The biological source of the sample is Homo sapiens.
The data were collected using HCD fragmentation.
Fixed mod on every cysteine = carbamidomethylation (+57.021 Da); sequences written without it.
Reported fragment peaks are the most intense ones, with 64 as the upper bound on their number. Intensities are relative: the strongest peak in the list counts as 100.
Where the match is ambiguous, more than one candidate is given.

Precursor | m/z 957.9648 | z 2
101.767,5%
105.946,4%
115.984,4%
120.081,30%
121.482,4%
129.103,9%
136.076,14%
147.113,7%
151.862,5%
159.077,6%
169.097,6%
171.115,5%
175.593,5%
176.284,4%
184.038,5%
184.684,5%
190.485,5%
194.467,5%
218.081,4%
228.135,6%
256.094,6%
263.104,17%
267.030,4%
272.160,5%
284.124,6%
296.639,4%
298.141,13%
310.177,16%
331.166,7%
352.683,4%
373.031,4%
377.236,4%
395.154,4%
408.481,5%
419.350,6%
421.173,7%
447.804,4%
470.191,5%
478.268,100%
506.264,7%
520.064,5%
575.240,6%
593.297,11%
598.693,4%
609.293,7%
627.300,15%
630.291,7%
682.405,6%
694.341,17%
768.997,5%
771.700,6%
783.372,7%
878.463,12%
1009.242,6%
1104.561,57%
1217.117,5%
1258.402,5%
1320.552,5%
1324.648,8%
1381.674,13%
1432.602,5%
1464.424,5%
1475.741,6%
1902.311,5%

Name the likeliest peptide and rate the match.
FN[Deamidated]TGLGGYPEAITDPAYK
Confidence in the match: firm

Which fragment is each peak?
478.27 (y4), 1104.56 (y10), 120.08 (Imm-F), 263.10 (b2), 694.34 (y6), 310.18 (y2), 627.30 (PEAITD internal), 136.08 (Imm-Y), 1381.67 (y13), 298.14 (PEA internal), 878.46 (y8), 593.30 (y5), 129.10 (y1-H2O), 1324.65 (y12), 630.29 (b7-H2O), 421.17 (b4), 147.11 (y1), 284.12 (DPA internal), 169.10 (PA internal), 228.14 (GLG internal), 159.08 (TG internal), 171.12 (GL internal), 272.16 (TGL internal)

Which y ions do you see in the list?
y1, y2, y4, y5, y6, y8, y10, y12 and y13.

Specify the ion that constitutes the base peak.
The peak at m/z 478.268 is assigned to y4, which represents the last 4 residues (PAYK), charge 1+.

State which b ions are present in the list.
b2 and b4.

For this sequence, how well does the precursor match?
We calculate m/z 957.9596, so the error is +5.4 ppm.